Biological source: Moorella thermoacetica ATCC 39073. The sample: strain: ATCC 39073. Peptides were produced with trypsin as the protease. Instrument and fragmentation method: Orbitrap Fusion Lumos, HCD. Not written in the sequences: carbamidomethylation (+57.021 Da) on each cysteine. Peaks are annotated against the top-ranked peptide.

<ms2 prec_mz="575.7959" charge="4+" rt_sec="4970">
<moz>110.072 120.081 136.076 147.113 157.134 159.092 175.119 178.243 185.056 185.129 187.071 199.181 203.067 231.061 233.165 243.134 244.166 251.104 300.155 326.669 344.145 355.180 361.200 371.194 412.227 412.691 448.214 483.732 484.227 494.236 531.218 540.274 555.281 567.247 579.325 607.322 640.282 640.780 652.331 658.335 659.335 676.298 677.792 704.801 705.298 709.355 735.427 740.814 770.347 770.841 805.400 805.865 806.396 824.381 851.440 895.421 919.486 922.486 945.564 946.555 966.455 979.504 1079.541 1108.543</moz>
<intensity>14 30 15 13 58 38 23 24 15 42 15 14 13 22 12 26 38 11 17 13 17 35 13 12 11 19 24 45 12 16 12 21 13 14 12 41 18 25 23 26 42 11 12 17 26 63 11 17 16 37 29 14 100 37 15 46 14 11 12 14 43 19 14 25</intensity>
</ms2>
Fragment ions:
110.072 → imm(H)
120.081 → imm(F)
157.134 → int LA-CO
159.092 → imm(W)
175.119 → y1
185.129 → int LA
187.071 → int GE
243.134 → int EL
300.155 → int GEL
326.669 → y5²⁺
355.180 → y6²⁺
361.200 → y2
371.194 → int AGEL
412.691 → y7²⁺
448.214 → y8²⁺
483.732 → y9²⁺
494.236 → b4
540.274 → y10²⁺
555.281 → y4
579.325 → a5
607.322 → b5
652.331 → y5
709.355 → y6
824.381 → y7
851.440 → b7
895.421 → y8
922.486 → b8
966.455 → y9
979.504 → b9
1079.541 → y10
1108.543 → b10
Best candidate: VQEHLPFAGELLAADGPGHWR, very strong, 99%
Chemical formula: C105H154N30O29 | Precursor error: +2.0 ppm | Cleavages seen: 15 of 20 | Order not fixed by the main ion series: V1-H4, P6-F7, G18-H19